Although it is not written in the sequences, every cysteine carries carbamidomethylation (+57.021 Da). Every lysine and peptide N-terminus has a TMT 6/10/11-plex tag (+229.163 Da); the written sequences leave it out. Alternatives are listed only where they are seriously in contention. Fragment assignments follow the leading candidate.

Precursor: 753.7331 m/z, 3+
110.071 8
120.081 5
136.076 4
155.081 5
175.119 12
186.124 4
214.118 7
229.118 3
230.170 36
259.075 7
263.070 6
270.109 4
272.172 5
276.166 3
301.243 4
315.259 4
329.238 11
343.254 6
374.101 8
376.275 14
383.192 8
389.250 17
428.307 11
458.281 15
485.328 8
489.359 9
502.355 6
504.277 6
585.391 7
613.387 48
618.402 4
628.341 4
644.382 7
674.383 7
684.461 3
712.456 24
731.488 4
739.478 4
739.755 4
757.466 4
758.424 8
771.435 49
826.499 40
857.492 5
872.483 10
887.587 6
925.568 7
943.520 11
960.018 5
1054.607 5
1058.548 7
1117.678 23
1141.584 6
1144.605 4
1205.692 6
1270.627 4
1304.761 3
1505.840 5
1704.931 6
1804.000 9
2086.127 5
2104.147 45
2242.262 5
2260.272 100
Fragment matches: 175.119: y1 +R; 276.166: y2 +T; 389.250: y3 +L; 504.277: y4 +D; 674.383: y6 +GI; 771.435: y7 +P; 872.483: y8 +T; 943.520: y9 +A; 1058.548: y10 +D; 329.238: b1 +V; 428.307: b2 +V; 485.328: b3 +G; 613.387: b4 +Q; 712.456: b5 +V; 826.499: b6 +N; 925.568: b7 +V; 1054.607: b8 +E; 186.124: y3-H2O^2; 1141.584: y11-CH4SO; 1270.627: y12-CH4SO; 301.243: a1; 585.391: a4; 684.461: a5; 383.192: int(PGID); 230.170: tag ion
Peptide call: VVGQVNVEM(ox)DATPGIDLTR 99%
Calculated monoisotopic mass: 2258.1779 Da
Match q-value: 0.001
Protein: Keratin, type I cytoskeletal 13 (KRT13, P13646)
Residues: 254-272
Species: Homo sapiens
Observed mass: 2258.177 Da
Peptide ends: one end was not made by the enzyme
Order taken from the database: G14-I15

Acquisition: Organism(s): Homo sapiens. Pilot study mapping proteome and phosphoproteome changes in Barrett's esophagus lesions versus paired adjacent normal squamous tissue and biopsies from non-Barrett's patients. Two cohorts of ten biopsies each (discovery, deeply fractionated; validation, shallow) were TMT-multiplexed, with phosphopeptide enrichment. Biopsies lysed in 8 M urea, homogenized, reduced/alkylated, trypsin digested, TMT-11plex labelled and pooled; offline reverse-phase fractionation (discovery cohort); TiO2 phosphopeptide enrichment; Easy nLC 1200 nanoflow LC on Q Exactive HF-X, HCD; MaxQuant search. Sample details: material: esophageal biopsy; multiplexed: Barrett's esophagus, paired adjacent normal and non-Barrett's control biopsies. Enzymatic digestion was performed using trypsin. Data were collected on Q Exactive HF-X. The peak lists were processed by MaxQuant, which moves fragments of known charge to their 1+ m/z.